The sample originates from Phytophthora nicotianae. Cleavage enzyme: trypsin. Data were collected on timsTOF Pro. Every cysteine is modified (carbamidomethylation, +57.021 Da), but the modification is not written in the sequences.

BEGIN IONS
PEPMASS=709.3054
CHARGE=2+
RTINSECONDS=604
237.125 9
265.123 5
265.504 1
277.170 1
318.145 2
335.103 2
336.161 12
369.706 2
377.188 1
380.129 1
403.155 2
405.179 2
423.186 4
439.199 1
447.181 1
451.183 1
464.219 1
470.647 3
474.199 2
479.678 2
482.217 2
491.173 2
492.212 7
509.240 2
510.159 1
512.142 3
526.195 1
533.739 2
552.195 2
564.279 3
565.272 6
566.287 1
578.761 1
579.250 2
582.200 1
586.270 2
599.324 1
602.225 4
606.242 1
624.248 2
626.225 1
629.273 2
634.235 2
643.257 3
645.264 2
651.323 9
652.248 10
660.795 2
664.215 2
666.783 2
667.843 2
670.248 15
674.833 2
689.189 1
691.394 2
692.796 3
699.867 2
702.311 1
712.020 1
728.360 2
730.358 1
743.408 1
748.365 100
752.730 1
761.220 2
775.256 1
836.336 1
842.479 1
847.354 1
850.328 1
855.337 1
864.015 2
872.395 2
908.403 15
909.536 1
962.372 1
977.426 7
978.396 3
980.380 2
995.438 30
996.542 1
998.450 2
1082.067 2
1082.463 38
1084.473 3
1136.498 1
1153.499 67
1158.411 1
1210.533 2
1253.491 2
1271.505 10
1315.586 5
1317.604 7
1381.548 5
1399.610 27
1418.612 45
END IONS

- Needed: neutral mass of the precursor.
  1416.596 Da, obtained as 2 × (m/z − 1.00728).

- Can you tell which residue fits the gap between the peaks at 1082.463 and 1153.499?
  The gap is 71.036, which matches alanine (A), residue mass 71.037.

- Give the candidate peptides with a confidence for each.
  - TYASSCPSGSCIK (firm, 99%)

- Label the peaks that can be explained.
  y5 564.279, y6 651.323, y7 748.365, y8 908.403, y9 995.438, y10 1082.463, y11 1153.499, b2 265.123, b3 336.161, b4 423.186, b6 670.248, b11 1158.411, b12 1271.505, y7-H2O 730.358, y9-H2O 977.426, y9-NH3 978.396, b3-H2O 318.145, b4-H2O 405.179, b5-H2O 492.212, b6-H2O 652.248, b8-H2O 836.336, b10-H2O 980.380, b12-H2O 1253.491, a2 237.125, SSC internal 335.103

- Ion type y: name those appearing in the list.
  y5, y6, y7, y8, y9, y10 and y11.

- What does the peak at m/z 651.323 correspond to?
  The signal at m/z 651.323 corresponds to y6, namely the last 6 residues (SGSCIK), charge 1+.